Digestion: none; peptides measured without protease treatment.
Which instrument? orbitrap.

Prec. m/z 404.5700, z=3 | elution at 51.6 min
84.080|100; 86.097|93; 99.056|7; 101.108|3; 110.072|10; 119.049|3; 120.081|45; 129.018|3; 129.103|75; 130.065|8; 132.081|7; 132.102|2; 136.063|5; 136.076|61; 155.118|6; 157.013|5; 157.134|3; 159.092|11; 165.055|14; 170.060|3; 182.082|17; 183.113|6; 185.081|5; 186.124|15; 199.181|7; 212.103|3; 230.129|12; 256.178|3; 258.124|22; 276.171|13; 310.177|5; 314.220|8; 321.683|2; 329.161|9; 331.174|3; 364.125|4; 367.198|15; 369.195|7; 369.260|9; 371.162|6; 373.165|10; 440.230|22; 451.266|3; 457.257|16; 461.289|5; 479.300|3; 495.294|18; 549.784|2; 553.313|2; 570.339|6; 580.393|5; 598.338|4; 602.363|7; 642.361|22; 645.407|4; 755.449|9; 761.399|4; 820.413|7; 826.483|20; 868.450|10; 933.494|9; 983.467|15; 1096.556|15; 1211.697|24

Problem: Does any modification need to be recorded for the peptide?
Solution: None to report.

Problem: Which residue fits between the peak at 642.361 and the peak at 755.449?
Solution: Difference 113.088, in line with leucine or isoleucine (L/I) (residue mass 113.084).

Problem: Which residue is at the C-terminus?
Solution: Tyrosine, symbol Y.

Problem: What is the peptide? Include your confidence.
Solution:
* KAWAIFKGKY | 0.99

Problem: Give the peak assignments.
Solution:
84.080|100 immonium K-NH3; 86.097|93 immonium L/I; 99.056|7 n/a; 101.108|3 a1; 110.072|10 n/a; 119.049|3 n/a; 120.081|45 immonium F; 129.018|3 n/a; 129.103|75 n/a; 130.065|8 n/a; 132.081|7 n/a; 132.102|2 n/a; 136.063|5 n/a; 136.076|61 immonium Y; 155.118|6 n/a; 157.013|5 n/a; 157.134|3 n/a; 159.092|11 immonium W; 165.055|14 n/a; 170.060|3 n/a; 182.082|17 y1; 183.113|6 b2-NH3; 185.081|5 n/a; 186.124|15 int. KG; 199.181|7 n/a; 212.103|3 n/a; 230.129|12 int. AW-CO; 256.178|3 n/a; 258.124|22 int. AW; 276.171|13 int. FK; 310.177|5 y2; 314.220|8 int. KGK; 321.683|2 y5^2; 329.161|9 int. AWA; 331.174|3 n/a; 364.125|4 n/a; 367.198|15 y3; 369.195|7 b3-NH3; 369.260|9 n/a; 371.162|6 n/a; 373.165|10 n/a; 440.230|22 b4-NH3; 451.266|3 n/a; 457.257|16 b4; 461.289|5 int. FKGK; 479.300|3 n/a; 495.294|18 y4; 549.784|2 n/a; 553.313|2 b5-NH3; 570.339|6 b5; 580.393|5 n/a; 598.338|4 n/a; 602.363|7 n/a; 642.361|22 y5; 645.407|4 n/a; 755.449|9 y6; 761.399|4 n/a; 820.413|7 n/a; 826.483|20 y7; 868.450|10 n/a; 933.494|9 n/a; 983.467|15 n/a; 1096.556|15 n/a; 1211.697|24 p

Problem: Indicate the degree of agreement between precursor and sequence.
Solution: Expected m/z 404.5694; deviation +1.6 ppm.